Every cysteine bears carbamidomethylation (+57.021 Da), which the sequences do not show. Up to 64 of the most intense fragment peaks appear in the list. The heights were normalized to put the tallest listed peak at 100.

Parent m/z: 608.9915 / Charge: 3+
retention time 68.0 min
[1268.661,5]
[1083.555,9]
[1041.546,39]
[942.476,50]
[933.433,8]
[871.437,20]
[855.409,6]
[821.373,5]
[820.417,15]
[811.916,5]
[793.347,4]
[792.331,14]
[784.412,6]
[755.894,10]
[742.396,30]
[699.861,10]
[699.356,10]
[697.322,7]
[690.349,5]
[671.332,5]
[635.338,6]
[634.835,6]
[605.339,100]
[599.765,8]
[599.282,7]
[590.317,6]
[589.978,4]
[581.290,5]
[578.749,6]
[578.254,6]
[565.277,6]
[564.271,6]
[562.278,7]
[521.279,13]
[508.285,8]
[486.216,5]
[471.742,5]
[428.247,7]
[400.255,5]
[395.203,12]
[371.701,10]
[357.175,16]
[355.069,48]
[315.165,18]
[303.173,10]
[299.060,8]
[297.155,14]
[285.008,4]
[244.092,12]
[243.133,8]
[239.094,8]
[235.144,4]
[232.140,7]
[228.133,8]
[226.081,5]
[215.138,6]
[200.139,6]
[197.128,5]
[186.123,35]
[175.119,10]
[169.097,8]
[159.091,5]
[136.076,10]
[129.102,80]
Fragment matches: 175.12: y1, 232.14: y2, 395.20: y3, 508.29: y4, 605.34: y5, 303.17: y5++, 742.40: y6, 371.70: y6++, 871.44: y7, 942.48: y8, 471.74: y8++, 1041.55: y9, 521.28: y9++, 1268.66: y11, 634.84: y11++, 699.36: y12++, 755.89: y13++, 820.42: y14++, 589.98: y15+++, 186.12: b2, 315.17: b3, 428.25: b4, 671.33: b6, 784.41: b7, 1083.56: b10, 690.35: y12-H2O++, 811.92: y14-NH3++, 169.10: b2-NH3, 297.16: b3-H2O, 400.26: a4, 200.14: NI-CO internal, 215.14: EL-CO internal, 226.08: EN-H2O internal, 228.13: NI internal, 243.13: EL internal, 244.09: EN internal, 357.18: LEN internal, 486.22: ELEN internal, 136.08: imm. Y, 590.32: y15+++ isotope, 635.34: y11++ isotope, 699.86: y12++ isotope
Best hit: GKELENIVAEHPLYGR
Probability correct: 99%
Calculated monoisotopic mass: 1823.9530 Da | Precursor mass error: -0.2 ppm | Share of listed intensity explained: 69% | Bond coverage: 15 of 15 | From protein: Isoleucine--tRNA ligase (ileS, A0ABM5LW45) | Protein's organism: Bacillus atrophaeus | Measured neutral mass: 1823.953 Da | Order not shown by the fragments: none

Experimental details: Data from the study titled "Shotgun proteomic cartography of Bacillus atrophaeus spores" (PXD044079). The sample material stems from Bacillus atrophaeus ATCC 9372. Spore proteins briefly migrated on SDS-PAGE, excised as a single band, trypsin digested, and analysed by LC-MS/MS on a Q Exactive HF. Experimental condition: strain: ATCC 9372; material: spores; extract: SDS-PAGE single band, trypsin digest. The peptides result from digestion with trypsin. The measurements were made on Q Exactive HF.